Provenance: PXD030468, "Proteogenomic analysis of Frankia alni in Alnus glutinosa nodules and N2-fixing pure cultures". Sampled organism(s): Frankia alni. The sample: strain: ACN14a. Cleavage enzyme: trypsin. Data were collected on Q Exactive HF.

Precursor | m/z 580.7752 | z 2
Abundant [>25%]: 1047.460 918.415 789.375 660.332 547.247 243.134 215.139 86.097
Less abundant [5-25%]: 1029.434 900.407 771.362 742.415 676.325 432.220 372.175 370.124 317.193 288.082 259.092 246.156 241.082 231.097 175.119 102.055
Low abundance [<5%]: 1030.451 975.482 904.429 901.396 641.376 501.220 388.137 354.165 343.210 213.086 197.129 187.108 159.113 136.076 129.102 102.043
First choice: IEEELDDAAR
Estimated probability: 99%
Calculated monoisotopic mass: 1159.5357 Da; Share of listed intensity explained: 90%; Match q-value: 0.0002; Source protein: Enolase (eno, Q0RCG8); Neutral mass: 1159.536 Da
Peaks accounted for:
mz,ion
86.097,imm(L/I)
102.055,imm(E)
175.119,y1
215.139,a2
231.097,int. EE-CO
241.082,int. EE-H2O
243.134,b2
246.156,y2
259.092,int. EE
317.193,y3
354.165,b3-H2O
370.124,int. EEE-H2O
372.175,b3
388.137,int. EEE
432.220,y4
501.220,b4
547.247,y5
660.332,y6
771.362,y7-H2O
789.375,y7
900.407,y8-H2O
901.396,y8-NH3
918.415,y8
1047.460,y9